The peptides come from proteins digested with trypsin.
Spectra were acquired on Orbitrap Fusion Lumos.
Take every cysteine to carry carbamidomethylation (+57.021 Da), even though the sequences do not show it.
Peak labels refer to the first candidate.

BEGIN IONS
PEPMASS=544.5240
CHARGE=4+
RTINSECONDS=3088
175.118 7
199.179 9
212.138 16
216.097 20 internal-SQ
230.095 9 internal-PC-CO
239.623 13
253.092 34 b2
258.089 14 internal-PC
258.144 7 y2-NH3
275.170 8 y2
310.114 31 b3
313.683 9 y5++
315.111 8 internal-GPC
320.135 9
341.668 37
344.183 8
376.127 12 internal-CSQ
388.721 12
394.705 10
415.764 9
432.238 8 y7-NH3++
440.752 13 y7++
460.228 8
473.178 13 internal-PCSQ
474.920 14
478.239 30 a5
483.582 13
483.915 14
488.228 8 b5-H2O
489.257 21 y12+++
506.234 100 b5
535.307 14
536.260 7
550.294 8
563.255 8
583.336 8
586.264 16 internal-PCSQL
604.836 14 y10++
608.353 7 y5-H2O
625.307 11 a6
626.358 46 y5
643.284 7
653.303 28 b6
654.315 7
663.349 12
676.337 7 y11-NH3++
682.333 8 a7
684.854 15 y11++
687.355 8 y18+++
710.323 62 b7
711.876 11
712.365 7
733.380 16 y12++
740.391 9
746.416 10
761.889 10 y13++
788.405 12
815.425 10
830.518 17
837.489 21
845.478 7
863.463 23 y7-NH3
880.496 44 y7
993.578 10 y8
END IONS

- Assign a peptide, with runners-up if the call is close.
  * DHGPVFGPCSQLPR[Deamidated]HTLQK - 90%

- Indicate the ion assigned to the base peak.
  The signal at m/z 506.234 is annotated b5: the first 5 residues (DHGPV), charge 1+.